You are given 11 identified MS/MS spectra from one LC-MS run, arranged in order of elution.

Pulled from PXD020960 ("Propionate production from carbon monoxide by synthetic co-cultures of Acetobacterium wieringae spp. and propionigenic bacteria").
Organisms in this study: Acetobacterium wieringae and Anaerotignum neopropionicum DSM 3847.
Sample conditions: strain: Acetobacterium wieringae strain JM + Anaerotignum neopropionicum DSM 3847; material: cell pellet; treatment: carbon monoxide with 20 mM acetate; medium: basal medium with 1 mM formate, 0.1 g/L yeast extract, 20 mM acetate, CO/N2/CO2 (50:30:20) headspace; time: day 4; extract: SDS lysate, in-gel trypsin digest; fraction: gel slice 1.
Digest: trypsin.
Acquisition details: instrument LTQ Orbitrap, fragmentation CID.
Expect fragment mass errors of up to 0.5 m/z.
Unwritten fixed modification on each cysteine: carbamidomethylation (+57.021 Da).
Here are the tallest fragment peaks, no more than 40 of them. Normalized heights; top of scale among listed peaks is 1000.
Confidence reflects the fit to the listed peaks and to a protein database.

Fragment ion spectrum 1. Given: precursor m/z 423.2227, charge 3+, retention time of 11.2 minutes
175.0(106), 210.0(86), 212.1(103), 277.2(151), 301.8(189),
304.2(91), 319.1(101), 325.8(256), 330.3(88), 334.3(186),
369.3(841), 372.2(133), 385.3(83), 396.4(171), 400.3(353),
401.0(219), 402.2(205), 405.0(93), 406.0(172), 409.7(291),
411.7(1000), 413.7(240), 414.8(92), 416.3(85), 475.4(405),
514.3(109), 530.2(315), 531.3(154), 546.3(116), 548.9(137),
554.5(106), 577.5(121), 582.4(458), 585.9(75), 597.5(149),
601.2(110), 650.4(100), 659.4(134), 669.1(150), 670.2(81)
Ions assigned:
319.1 → b3 or y3
325.8 → y6++
369.3 → y7++
416.3 → y4
475.4 → y9++ or b9++
514.3 → b5-NH3
548.9 → y10++
577.5 → y11++
650.4 → y6
Putative peptide: NGM(+15.99)IVSPHPTAK (0.99)

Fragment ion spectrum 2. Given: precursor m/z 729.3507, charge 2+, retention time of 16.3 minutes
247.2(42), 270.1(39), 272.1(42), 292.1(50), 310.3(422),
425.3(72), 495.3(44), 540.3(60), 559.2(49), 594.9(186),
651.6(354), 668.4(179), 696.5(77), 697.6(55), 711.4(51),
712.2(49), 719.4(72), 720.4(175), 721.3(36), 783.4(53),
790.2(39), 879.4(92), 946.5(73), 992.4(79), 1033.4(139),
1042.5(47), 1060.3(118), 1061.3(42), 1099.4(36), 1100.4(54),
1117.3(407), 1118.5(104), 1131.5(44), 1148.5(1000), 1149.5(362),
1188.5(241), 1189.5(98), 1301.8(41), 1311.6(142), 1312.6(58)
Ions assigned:
270.1 → b3
292.1 → y2-H2O
310.3 → y2
425.3 → y3
495.3 → b6-NH3
540.3 → y4
559.2 → y9++
594.9 → y10++
651.6 → y11++
668.4 → y5
720.4 → p-H2O++
783.4 → y6
946.5 → y7
1033.4 → b10
1042.5 → y8-H2O
1060.3 → y8
1061.3 → y8 13C
1099.4 → y9-H2O
1100.4 → y9-NH3
1117.3 → y9
1118.5 → y9 13C
1131.5 → b11-NH3
1148.5 → b11
1149.5 → b11 13C
1188.5 → y10
1189.5 → y10 13C
1301.8 → y11
1311.6 → b12
1312.6 → b12 13C
Putative peptide: GVIAGNYDKDDYK (0.99)

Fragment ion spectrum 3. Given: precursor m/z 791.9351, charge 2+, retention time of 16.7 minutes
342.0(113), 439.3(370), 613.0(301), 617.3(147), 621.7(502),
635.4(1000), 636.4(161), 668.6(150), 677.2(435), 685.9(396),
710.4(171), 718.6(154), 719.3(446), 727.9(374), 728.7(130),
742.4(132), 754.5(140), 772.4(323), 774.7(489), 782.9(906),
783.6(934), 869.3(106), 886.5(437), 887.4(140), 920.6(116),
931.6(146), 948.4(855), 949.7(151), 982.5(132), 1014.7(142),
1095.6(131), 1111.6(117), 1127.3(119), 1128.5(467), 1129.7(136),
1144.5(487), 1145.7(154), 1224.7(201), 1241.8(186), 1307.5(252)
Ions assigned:
342.0 → b3
439.3 → y3
617.3 → y5-H2O
621.7 → y10++
635.4 → y5
636.4 → y5 13C
685.9 → y11++
742.4 → y12++
754.5 → y6-H2O
772.4 → y6
782.9 → p-H2O++
869.3 → y7-NH3
886.5 → y7
887.4 → y7 13C
920.6 → a8
931.6 → b8-NH3
948.4 → b8
1014.7 → y8
1111.6 → y9-NH3
1128.5 → y9
1129.7 → y9 13C
1144.5 → b10
1145.7 → b10 13C
1224.7 → y10-NH3
1241.8 → y10
1307.5 → b11
Putative peptide: VLEINKNHPVYEK (0.99)

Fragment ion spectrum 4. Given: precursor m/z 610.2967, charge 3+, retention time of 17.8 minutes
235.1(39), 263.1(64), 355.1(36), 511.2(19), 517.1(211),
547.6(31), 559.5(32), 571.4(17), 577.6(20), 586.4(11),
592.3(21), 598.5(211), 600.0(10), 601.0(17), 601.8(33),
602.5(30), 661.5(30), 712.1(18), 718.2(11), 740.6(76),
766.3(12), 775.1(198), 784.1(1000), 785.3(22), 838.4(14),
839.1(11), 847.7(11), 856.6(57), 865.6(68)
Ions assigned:
235.1 → a2
263.1 → b2
517.1 → y15-H2O+++
547.6 → y10++
661.5 → y12++
740.6 → y14++
775.1 → y15-H2O++
784.1 → y15++
856.6 → y16-H2O++
865.6 → y16++
Putative peptide: VYSGTLDSGTYVHNSTK (0.90)

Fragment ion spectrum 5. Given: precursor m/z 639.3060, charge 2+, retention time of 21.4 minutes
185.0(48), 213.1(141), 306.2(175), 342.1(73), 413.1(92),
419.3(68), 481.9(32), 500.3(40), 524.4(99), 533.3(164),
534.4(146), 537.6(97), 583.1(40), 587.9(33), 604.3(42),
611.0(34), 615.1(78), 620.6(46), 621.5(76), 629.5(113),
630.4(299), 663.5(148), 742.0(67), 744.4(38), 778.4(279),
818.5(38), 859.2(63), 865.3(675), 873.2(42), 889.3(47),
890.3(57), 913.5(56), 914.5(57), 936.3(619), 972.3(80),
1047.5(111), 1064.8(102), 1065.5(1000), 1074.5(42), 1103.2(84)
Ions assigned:
185.0 → a2
213.1 → b2
306.2 → y2
342.1 → b3
413.1 → b4
419.3 → y3
500.3 → b5
524.4 → y9-H2O++
533.3 → y9++
615.1 → b6
630.4 → p-H2O++
663.5 → y5
744.4 → b7
778.4 → y6
859.2 → b8
865.3 → y7
936.3 → y8
972.3 → b9
1047.5 → y9-H2O
1065.5 → y9
Putative peptide: LVEASDEDIMR (0.99)

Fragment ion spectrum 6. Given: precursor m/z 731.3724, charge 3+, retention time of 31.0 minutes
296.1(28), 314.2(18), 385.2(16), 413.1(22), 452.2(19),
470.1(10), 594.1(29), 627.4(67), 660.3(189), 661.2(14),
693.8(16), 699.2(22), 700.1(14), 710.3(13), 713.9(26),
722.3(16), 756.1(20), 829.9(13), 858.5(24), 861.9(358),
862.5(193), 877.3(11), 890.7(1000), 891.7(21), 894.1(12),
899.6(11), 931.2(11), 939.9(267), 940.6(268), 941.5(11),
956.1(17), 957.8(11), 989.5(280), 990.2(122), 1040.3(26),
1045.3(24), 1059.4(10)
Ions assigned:
296.1 → b3-H2O
413.1 → b4
594.1 → y16+++
660.3 → y18+++
699.2 → y12++
861.9 → y15++
890.7 → y16++
939.9 → y17++
989.5 → y18++
1040.3 → y19++
Putative peptide: ITVVGPDIDDAM(+15.99)FEGKDVVR (0.90)

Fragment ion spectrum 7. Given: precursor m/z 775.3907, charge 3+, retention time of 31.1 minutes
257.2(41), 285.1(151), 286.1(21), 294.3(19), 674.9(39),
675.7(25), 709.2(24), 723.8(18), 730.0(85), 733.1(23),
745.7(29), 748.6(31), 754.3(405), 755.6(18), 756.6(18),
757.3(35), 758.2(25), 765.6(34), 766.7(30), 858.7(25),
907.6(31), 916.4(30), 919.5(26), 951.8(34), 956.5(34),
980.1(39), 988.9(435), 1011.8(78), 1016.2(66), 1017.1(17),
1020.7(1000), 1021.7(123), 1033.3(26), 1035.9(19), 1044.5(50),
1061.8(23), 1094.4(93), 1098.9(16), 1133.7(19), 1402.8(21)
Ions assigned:
257.2 → a2
285.1 → b2
294.3 → y2
730.0 → y20+++
745.7 → y14++
858.7 → y16++
951.8 → b18++
1016.2 → b19++
1020.7 → y19++
1044.5 → y9
1094.4 → y20++
Putative peptide: HFPVQLLGGM(+15.99)ALHEGNIAEM(+15.99)K (0.90)

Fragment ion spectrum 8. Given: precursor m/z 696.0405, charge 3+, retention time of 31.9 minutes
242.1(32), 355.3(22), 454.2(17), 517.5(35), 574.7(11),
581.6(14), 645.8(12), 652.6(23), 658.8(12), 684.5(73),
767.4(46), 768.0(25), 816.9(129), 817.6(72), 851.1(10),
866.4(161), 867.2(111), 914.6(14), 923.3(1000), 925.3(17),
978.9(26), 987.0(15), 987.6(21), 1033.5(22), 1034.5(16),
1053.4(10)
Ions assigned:
242.1 → b2
355.3 → b3
454.2 → b4
517.5 → y9++
767.4 → y13++
816.9 → y14++
866.4 → y15++
923.3 → y16++
1033.5 → y9
1034.5 → y9 13C
Putative peptide: IQLVVNEEKPEAFEIAEK (0.90)

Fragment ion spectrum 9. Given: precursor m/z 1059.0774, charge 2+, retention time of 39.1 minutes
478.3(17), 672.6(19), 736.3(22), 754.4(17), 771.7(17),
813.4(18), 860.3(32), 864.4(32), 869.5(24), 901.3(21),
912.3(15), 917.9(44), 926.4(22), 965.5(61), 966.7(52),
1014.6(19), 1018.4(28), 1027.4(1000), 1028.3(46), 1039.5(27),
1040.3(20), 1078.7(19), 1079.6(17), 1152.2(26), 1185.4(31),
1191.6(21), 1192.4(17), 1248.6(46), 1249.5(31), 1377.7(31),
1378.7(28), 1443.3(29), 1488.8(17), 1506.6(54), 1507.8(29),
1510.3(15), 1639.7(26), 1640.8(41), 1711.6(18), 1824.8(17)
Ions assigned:
478.3 → y4
736.3 → y6
864.4 → y7
869.5 → b8
917.9 → y16++
926.4 → b9
965.5 → y8
1039.5 → b10
1040.3 → b10 13C
1191.6 → y10
1192.4 → y10 13C
1248.6 → y11
1249.5 → y11 13C
1377.7 → y12
1378.7 → y12 13C
1506.6 → y13
1507.8 → y13 13C
1639.7 → b15
Putative peptide: IAVDLVEEGLITKEEALM(+15.99)K (0.99)

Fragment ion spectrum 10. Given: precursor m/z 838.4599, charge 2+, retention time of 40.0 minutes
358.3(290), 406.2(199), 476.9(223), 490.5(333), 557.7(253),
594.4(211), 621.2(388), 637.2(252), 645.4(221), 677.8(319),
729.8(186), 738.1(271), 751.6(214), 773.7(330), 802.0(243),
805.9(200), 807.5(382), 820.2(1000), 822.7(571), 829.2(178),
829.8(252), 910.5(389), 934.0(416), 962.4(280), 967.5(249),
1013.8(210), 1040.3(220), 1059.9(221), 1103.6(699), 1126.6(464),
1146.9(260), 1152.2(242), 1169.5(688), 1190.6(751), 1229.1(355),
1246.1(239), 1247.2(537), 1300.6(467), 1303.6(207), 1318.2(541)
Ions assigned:
358.3 → y3
1103.6 → y10
1190.6 → y11
1300.6 → b13-H2O
1303.6 → y12
Putative peptide: TVTALSPYIMGLAPNK (0.90)

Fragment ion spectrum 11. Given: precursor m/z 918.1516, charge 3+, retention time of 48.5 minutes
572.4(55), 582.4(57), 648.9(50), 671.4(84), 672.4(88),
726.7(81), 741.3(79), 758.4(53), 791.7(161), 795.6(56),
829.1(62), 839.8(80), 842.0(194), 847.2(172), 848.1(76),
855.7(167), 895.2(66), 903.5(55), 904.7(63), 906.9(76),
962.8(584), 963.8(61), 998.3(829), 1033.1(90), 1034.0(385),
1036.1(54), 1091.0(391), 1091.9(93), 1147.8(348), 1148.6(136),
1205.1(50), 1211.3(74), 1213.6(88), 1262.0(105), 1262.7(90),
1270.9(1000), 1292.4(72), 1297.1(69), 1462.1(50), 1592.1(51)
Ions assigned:
572.4 → y5
648.9 → y12++
671.4 → y6
741.3 → b7-NH3
758.4 → b7
791.7 → y15++
855.7 → y16++
962.8 → y18++
998.3 → y19++
1034.0 → y20++
1091.0 → b21++ or y21++
1147.8 → y22++
1262.0 → y24-H2O++ or y24-NH3++
1270.9 → y24++
Putative peptide: IVDMNNAAVDQGIDALVKVDVPAAWK (0.90)